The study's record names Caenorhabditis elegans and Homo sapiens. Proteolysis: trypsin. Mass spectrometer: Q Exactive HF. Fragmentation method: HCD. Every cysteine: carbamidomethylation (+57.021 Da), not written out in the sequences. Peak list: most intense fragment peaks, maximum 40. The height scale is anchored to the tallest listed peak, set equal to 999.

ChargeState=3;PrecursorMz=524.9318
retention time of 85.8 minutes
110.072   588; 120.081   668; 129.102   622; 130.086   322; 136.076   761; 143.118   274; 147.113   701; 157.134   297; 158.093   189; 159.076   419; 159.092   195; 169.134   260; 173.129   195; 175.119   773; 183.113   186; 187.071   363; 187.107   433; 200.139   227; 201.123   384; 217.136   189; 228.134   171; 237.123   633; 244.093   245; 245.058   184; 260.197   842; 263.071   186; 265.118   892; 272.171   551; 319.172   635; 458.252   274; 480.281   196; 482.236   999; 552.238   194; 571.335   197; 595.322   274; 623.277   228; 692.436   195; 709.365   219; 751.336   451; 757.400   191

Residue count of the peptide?
Its length is 14 residues.

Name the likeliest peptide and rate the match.
1. DAIHDAQLNIYGSR (confidence 99%)

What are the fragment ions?
110.072	H immonium
136.076	Y immonium
158.093	y(1)-NH3
159.076	a(2)
175.119	y(1)
187.071	b(2)
319.172	y(3)
482.236	y(4)
552.238	b(5)
595.322	y(5)
623.277	b(6)
709.365	y(6)
751.336	b(7)